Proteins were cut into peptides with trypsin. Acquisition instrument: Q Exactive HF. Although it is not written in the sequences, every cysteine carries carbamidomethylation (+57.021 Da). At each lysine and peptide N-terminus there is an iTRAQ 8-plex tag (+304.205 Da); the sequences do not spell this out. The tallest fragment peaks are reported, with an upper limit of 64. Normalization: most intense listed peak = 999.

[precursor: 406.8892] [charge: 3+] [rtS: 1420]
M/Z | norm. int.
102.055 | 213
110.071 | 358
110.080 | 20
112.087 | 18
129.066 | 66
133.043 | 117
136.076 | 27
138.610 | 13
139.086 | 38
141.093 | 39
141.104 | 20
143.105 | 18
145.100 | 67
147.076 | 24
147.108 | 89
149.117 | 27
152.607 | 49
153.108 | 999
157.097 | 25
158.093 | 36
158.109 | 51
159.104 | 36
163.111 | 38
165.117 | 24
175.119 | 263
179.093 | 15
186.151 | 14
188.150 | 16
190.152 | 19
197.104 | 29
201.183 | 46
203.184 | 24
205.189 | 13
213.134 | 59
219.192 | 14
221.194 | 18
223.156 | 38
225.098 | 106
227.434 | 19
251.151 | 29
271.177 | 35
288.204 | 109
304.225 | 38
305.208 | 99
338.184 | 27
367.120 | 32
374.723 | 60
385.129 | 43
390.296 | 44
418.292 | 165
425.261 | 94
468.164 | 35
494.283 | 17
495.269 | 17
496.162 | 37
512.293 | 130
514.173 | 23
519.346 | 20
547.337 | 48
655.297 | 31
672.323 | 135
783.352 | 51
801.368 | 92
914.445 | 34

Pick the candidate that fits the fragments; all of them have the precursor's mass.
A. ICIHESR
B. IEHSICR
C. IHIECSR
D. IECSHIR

Selected: D, IECSHIR.

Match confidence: very strong, 99%
Marked peaks: 175.12 (y1); 288.20 (y2); 425.26 (y3); 213.13 (y3++); 512.29 (y4); 672.32 (y5); 801.37 (y6); 418.29 (b1); 547.34 (b2); 158.09 (y1-NH3); 271.18 (y2-NH3); 494.28 (y4-H2O); 495.27 (y4-NH3); 655.30 (y5-NH3); 783.35 (y6-H2O); 390.30 (a1); 519.35 (a2); 338.18 (internal SHI); 367.12 (internal CSH-H2O); 385.13 (internal CSH); 514.17 (internal ECSH); 102.06 (immonium E); 110.07 (immonium H); 112.09 (immonium R-NH3); 133.04 (immonium C(cam))